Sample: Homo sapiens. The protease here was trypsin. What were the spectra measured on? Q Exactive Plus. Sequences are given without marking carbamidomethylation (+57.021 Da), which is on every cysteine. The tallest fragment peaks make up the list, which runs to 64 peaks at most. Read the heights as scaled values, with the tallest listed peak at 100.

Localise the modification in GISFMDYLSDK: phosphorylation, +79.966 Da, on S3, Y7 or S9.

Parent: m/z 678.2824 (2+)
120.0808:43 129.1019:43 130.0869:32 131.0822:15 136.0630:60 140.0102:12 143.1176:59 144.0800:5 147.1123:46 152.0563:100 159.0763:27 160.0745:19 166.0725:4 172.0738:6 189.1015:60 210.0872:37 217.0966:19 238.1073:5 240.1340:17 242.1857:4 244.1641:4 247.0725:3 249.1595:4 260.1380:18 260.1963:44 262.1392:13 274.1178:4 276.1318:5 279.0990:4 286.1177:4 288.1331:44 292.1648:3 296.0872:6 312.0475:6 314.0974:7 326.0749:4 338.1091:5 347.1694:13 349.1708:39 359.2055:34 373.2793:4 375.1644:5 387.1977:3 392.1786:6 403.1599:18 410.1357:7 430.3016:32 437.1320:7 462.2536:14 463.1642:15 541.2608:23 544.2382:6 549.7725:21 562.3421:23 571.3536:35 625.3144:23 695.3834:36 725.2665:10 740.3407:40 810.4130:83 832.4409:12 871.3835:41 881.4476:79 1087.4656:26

There is a fit between y5 at 625.3144, y6 at 740.3407 and y7 at 871.3835 and S3, and none between y5 at 625.3144, y6 at 740.3407 and y7 at 871.3835 and Y7. Supporting ion data: y3 at 349.1708, y6 at 740.3407 and y7 at 871.3835. Fit: S3, not S9. The answer is S3, corresponding to GIS[+79.9663]FMDYLSDK.

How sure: 0.99
Peak assignments: y1 at 147.1123 | y2 at 262.1392 | y3 at 349.1708 | y4 at 462.2536 | y5 at 625.3144 | y6 at 740.3407 | y7 at 871.3835 | b3 at 338.1091 | y1-H2O at 129.1019 | y1-NH3 at 130.0869 | y9-H3PO4 at 1087.4656 | y9-H3PO4 2+ at 544.2382 | b3-H3PO4 at 240.1340 | b4-H3PO4 at 387.1977 | a2 at 143.1176 | internal-DYL at 392.1786 | internal-MDY at 410.1357 | Imm-F at 120.0808